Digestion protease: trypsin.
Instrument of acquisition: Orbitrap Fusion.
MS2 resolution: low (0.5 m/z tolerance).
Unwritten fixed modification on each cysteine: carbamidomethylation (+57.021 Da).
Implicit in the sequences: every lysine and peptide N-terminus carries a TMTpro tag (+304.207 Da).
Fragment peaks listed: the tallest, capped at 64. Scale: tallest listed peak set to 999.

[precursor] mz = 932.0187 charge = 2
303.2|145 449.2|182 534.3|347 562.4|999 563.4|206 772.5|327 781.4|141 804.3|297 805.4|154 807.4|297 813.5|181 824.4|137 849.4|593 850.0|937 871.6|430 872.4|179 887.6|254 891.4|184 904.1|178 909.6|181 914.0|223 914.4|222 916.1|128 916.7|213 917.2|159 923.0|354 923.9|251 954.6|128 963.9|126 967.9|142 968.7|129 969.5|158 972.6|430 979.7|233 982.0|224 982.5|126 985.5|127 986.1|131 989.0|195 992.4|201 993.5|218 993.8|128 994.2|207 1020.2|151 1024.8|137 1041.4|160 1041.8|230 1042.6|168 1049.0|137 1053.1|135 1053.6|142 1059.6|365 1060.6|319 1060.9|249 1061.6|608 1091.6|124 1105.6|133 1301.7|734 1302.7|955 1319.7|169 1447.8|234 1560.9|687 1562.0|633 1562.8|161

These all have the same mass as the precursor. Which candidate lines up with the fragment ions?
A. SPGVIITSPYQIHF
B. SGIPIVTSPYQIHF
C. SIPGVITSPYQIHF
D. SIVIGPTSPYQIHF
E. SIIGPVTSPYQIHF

Candidate B: SGIPIVTSPYQIHF. The number of matched b and y ions is 12 for A, 16 for B, 12 for C, 11 for D and 13 for E.

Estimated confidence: 99%
Fragment annotation: 303.2: y2, 449.2: b2, 534.3: a3, 562.4: b3, 563.4: b3 13C, 772.5: b5, 804.3: y6, 805.4: y6 13C, 850.0: b13 2+, 871.6: b6, 872.4: b6 13C, 891.4: y7, 923.0: parent-H2O 2+, 954.6: b7-H2O, 972.6: b7, 992.4: y8, 1059.6: b8, 1091.6: y9, 1301.7: y11, 1319.7: b10, 1447.8: b11, 1560.9: b12, 1562.0: b12 13C